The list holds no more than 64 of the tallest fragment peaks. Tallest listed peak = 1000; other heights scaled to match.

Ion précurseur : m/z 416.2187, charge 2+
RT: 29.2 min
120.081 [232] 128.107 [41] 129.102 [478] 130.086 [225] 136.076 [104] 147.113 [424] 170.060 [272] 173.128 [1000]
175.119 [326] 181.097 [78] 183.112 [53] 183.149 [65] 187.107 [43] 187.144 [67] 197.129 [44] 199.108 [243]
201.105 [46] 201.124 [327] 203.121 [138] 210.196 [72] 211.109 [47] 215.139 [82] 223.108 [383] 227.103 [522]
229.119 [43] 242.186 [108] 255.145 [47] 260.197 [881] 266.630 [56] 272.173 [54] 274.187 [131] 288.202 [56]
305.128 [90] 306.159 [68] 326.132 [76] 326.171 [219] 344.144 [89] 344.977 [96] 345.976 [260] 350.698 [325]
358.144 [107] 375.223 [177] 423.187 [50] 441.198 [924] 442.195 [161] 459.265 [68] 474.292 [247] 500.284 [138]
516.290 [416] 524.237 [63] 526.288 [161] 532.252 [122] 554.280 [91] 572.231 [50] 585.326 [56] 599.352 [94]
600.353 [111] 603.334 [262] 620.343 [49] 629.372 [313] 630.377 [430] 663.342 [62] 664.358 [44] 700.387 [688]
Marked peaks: [(147.113, "y1"), (260.197, "y2"), (375.223, "y3"), (474.292, "y4"), (603.334, "y5"), (700.387, "y6"), (350.698, "y6 2+"), (358.144, "b3"), (129.102, "y1-H2O"), (130.086, "y1-NH3"), (242.186, "y2-H2O"), (585.326, "y5-H2O"), (201.105, "a2"), (326.132, "int. EVD-H2O"), (326.171, "int. PEV"), (344.144, "int. EVD"), (441.198, "int. PEVD"), (554.280, "int. PEVDL")]
Top hit: MPEVDLK
Match confidence: 99%
Alternatives: none
Mods: none
Theoretical neutral mass: 830.4208 Da
Mass error: +2.5 ppm
Bonds covered: 6 of 6
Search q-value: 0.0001
Organism: Homo sapiens
Order not fixed by the main ion series: none

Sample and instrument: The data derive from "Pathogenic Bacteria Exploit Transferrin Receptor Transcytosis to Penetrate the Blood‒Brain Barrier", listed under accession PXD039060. Source organism: Homo sapiens. Recorded for this sample: strain: HBMEC (human brain microvascular endothelial cells). Digestion was done with trypsin. Instrument used: Q Exactive HF. Fragmentation used: HCD.